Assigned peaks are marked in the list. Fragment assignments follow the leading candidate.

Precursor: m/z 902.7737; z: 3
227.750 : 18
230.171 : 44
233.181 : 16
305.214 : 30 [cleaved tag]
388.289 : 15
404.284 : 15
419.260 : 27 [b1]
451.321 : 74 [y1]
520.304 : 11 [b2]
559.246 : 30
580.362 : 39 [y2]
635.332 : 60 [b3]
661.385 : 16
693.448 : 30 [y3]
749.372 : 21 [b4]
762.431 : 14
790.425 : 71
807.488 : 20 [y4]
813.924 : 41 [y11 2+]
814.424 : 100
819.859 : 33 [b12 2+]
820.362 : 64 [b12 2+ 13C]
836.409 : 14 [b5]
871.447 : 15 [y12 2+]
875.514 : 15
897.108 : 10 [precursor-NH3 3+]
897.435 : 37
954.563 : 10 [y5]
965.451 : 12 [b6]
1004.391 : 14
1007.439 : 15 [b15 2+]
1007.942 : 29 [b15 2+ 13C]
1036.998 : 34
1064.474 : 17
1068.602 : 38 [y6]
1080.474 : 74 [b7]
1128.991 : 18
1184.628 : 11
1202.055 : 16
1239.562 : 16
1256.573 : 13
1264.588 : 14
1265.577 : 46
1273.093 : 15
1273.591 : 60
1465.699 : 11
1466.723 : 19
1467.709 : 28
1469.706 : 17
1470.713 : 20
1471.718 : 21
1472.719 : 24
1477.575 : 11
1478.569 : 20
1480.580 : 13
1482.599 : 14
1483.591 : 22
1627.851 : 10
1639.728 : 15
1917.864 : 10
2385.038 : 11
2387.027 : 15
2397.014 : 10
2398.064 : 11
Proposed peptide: [TMTpro]-NTDNSEDSRAEDNFNLEK[TMTpro] (prob. 99%)
Mods: a TMTpro tag on the N-terminus and a TMTpro tag on K18
Formula: C99[13C]14H178N28[15N]4O44
Theoretical neutral mass: 2705.3026 Da
Mass error: -1.2 ppm
Intensity explained: 41%
Cleavages seen: 13 of 17
Source protein: Protein polybromo-1 (PBRM1, Q86U86)
Observed mass: 2705.299 Da

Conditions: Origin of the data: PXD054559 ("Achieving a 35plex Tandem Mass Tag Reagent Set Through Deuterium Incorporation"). Sample organism: Homo sapiens. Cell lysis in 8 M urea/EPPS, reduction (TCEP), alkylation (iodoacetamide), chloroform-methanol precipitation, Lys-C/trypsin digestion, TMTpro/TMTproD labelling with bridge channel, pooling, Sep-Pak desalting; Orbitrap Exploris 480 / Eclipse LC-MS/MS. The sample: material: cells. Enzymatic digestion was performed using trypsin. Peptides were fragmented with HCD.